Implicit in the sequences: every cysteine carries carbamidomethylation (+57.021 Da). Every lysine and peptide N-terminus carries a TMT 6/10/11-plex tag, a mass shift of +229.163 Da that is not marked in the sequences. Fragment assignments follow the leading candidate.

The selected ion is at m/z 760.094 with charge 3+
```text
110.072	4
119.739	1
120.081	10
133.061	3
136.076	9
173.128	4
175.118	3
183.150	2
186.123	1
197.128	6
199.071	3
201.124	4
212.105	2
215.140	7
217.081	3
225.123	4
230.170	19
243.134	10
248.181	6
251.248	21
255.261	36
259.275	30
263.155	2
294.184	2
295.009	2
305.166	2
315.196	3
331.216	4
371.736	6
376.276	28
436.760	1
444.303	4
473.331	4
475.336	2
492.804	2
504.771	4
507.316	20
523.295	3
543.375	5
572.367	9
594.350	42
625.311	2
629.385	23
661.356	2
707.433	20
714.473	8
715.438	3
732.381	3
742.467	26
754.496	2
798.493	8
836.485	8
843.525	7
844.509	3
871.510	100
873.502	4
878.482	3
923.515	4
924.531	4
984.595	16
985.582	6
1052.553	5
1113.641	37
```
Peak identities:
| m/z | ion |
|---|---|
| 376.28 | y1 +K |
| 507.32 | y2 +M |
| 594.35 | y3 +S |
| 707.43 | y4 +L |
| 836.49 | y5 +Q[Deamidated] |
| 923.52 | y6 +S |
| 1052.55 | y7 +Q[Deamidated] |
| 331.22 | b1 +T |
| 444.30 | b2 +L |
| 572.37 | b3 +Q |
| 629.39 | b4 +G |
| 742.47 | b5 +L |
| 871.51 | b6 +E |
| 984.60 | b7 +I |
| 1113.64 | b8 +E |
| 714.47 | a5 |
| 173.13 | internal-LS-CO |
| 199.07 | internal-Q[Deamidated]S-H2O |
| 201.12 | internal-LS |
| 215.14 | internal-LE-CO |
| 217.08 | internal-Q[Deamidated]S |
| 225.12 | internal-LE-H2O |
| 243.13 | internal-LE |
| 230.17 | intact tag |
Likeliest peptide: TLQGLEIELQ[Deamidated]SQ[Deamidated]LSMK, 90%; TLQGLEIELQSQ[Deamidated]LSMK picked at isotope +1, 5%
Deamidation and a 13C precursor both add about 1 Da.
PTMs: deamidation on Q10 and deamidation on Q12; Molecular formula: C94[13C]8H174N20[15N]2O33S; Monoisotopic mass: 2277.2543 Da; Share of listed intensity explained: 65%; Cleavages seen: 15 of 15; Precursor neutral mass: 2277.260 Da

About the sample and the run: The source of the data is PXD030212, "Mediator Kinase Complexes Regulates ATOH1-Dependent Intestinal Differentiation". Origin (species): Mus musculus. Sample details: material: small intestinal organoids. Proteolytic enzyme: trypsin. Measured on Orbitrap Exploris 480.